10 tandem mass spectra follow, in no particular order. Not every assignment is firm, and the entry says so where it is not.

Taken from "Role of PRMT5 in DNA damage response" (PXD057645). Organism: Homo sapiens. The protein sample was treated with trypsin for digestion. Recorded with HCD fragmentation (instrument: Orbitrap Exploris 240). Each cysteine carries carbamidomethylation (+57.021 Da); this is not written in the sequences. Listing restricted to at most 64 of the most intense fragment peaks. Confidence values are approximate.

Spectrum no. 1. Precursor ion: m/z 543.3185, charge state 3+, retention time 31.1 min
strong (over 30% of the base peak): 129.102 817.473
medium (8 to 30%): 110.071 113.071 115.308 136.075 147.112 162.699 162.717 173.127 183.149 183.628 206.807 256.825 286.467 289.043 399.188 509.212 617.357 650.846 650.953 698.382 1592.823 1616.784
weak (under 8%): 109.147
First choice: not identified

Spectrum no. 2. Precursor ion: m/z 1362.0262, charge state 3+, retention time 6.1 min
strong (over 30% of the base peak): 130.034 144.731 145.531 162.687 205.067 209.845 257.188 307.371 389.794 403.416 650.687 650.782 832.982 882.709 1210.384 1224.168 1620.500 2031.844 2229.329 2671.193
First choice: not identified

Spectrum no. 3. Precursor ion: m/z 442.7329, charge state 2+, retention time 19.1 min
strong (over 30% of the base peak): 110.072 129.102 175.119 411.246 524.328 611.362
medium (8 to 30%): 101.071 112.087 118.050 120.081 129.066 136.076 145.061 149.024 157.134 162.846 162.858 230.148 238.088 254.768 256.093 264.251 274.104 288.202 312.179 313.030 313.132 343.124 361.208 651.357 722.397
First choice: not identified

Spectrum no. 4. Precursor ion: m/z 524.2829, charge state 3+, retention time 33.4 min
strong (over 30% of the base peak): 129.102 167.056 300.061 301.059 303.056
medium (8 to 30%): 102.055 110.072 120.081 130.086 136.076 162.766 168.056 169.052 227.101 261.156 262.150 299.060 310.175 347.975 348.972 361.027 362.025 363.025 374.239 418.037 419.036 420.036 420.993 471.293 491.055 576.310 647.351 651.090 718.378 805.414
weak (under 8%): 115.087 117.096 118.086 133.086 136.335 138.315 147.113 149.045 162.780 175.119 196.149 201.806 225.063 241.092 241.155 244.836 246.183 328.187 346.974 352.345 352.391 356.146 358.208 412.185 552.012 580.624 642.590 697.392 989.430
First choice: no reliable match

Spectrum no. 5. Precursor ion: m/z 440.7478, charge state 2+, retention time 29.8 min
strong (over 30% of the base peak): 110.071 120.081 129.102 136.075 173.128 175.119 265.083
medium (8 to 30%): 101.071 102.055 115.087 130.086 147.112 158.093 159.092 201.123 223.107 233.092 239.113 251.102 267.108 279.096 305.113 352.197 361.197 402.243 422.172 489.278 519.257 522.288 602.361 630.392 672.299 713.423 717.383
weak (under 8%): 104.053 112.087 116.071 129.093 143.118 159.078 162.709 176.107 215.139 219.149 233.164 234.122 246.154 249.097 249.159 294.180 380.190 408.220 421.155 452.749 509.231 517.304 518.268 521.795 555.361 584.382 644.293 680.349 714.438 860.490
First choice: unassigned

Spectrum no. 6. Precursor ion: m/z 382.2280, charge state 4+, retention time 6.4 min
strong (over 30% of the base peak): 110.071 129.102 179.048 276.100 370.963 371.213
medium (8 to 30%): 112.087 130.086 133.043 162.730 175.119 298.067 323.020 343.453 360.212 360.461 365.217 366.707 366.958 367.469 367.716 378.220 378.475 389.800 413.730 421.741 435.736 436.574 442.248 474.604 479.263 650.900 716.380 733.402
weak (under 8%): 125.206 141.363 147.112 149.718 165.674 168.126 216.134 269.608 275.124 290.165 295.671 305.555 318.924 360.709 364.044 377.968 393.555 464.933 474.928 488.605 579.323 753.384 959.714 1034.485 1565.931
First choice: not identified

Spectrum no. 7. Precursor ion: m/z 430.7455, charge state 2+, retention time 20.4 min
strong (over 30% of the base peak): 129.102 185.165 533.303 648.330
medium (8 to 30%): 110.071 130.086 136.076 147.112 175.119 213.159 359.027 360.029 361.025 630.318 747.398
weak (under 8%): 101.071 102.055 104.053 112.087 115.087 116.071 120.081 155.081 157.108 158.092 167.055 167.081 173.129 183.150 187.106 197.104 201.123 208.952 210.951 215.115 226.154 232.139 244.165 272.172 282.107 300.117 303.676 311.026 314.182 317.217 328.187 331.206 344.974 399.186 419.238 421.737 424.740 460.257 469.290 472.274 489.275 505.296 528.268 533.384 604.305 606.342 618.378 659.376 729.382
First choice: unknown

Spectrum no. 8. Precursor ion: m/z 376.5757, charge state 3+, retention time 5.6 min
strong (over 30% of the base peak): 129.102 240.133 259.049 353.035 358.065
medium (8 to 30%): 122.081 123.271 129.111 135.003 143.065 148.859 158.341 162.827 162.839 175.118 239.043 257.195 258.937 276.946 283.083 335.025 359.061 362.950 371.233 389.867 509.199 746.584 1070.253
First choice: unidentified

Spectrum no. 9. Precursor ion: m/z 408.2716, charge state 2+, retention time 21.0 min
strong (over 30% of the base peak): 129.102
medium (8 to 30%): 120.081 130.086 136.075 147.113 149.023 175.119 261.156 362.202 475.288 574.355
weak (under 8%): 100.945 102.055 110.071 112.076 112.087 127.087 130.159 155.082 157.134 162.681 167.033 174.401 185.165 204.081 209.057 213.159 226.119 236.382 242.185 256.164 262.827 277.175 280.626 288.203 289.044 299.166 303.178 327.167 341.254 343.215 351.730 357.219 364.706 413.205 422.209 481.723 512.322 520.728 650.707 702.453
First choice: LKVLTNK
Match confidence: 95%
Molecular formula: C37H70N10O10
Error: +1.2 ppm
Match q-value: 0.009
Fragment matches:
y1: 147.113
y2: 261.156
y3: 362.202
y4: 475.288
y5: 574.355
y6: 702.453
y6^2: 351.730
b2: 242.185
b3: 341.254
y1-H2O: 129.102
y1-NH3: 130.086
y6-NH3^2: 343.215

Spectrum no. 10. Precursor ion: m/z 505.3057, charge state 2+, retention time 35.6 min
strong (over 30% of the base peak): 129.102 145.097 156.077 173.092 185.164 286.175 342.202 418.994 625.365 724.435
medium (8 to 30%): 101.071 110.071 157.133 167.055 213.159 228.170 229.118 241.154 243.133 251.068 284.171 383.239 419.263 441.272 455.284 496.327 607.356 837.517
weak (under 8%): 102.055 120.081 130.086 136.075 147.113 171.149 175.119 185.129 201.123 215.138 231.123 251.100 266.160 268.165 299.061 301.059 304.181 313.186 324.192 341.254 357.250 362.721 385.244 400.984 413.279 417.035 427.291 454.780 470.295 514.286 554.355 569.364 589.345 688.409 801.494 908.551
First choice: TALRQRHK
Match confidence: 50%
Fragment matches:
y1: 147.113
y2: 284.171
y5: 724.435
y5^2: 362.721
y6: 837.517
y6^2: 419.263
y7: 908.551
y7^2: 454.780
b2: 173.092
b3: 286.175
y1-H2O: 129.102
y1-NH3: 130.086
y2-H2O: 266.160
b3-H2O: 268.165
a2: 145.097
int LRQR: 554.355
imm. Q: 101.071
imm. H: 110.071